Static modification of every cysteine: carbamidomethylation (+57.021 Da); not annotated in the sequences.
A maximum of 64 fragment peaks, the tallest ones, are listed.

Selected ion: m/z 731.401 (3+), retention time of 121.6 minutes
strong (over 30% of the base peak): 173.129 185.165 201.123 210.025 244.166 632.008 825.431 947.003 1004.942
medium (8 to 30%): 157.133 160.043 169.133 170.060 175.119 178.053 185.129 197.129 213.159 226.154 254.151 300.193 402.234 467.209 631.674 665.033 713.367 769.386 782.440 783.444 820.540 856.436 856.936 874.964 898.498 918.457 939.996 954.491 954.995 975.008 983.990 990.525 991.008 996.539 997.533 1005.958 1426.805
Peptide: SIVPTMHYQDSLPRLPIPK
Certainty: probable, 90%
PTMs: none
Chemical formula: C100H162N26O27S
Share of listed intensity explained: 38%
Cleavages seen: 6 of 18
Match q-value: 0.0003
Observed mass: 2191.181 Da
Peak labels:
ion	m/z
a2	173.129
b2	201.123
y2-H2O	226.154
y2	244.166
b3	300.193
internal PTMH	467.209
y16(3+)	631.674
y13(2+)	782.440
y7	820.540
y16(2+)	947.003
b17(2+)	975.008
y17(2+)	996.539
y12	1426.805

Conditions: Species listed for the study: Homo sapiens and Mus musculus. Protease: trypsin. Measurements were performed with Q Exactive as the instrument.